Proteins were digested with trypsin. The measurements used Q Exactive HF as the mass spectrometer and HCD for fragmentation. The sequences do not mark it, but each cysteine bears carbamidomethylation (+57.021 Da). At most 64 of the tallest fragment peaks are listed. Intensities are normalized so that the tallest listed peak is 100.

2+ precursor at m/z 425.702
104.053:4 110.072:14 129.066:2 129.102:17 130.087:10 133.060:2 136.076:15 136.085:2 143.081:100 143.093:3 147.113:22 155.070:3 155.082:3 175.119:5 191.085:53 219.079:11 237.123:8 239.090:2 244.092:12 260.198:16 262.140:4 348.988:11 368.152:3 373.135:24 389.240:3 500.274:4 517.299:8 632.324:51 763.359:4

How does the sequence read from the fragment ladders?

With m/z 425.702 and charge 2+, the precursor has a neutral mass of 849.389 Da.

The y series goes from the C-terminus, and its starting value is water plus a proton (19.018):
y1 147.113: +128.095 = K
y2 260.198: +113.085 = L/I
y3 389.240: +129.042 = E
y4 517.299: +128.059 = Q
y5 632.324: +115.025 = D
y6 763.359: +131.035 = M
Delta mass, final y ion to intact peptide (MH+): 87.04 = S

Peptide match SMDQEIK; calc. mass 849.390 Da. The masses do not tell L from I, so that choice is not read from the ladders.

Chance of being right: 0.99
Peak labels:
y1	147.11
y2	260.20
y3	389.24
y4	517.30
y5	632.32
y6	763.36
b2	219.08
y1-H2O	129.10
y1-NH3	130.09
y4-NH3	500.27
a2	191.09
internal DQ	244.09
internal DQE	373.14
immonium M	104.05